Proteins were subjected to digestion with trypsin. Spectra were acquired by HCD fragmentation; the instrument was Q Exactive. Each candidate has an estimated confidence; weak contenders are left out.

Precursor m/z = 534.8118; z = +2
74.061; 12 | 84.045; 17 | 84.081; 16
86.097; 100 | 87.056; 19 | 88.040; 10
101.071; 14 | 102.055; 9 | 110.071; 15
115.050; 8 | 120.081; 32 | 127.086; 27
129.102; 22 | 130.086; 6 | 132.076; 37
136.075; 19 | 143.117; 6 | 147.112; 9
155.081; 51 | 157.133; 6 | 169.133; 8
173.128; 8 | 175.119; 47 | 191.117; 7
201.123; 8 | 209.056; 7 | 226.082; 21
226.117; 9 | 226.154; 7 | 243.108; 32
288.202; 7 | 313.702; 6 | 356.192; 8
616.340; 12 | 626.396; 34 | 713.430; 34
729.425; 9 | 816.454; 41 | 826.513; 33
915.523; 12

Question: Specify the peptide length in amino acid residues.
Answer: 9 amino acid residues.

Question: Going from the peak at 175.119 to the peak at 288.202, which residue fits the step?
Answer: The gap amounts to 113.083; the matching residue is leucine or isoleucine (L/I) at residue mass 113.084.

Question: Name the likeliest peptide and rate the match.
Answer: NQLSPQLLR
Estimated probability: 0.99

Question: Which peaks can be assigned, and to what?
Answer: immonium Q-NH3 at 84.05; immonium L/I at 86.10; a1 at 87.06; immonium Q at 101.07; internal LS-CO at 173.13; y1 at 175.12; internal LS at 201.12; b2-NH3 at 226.08; internal PQ at 226.12; b2 at 243.11; y2 at 288.20; y5++ at 313.70; b3 at 356.19; y5 at 626.40; y6 at 713.43; y7 at 826.51

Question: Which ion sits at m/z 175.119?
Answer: m/z 175.119 = y1; the last residue (R), charge 1+.

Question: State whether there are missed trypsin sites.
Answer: It has none.

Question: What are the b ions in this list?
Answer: b2 and b3.

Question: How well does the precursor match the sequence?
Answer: Error +0.3 ppm vs. calculated m/z 534.8116.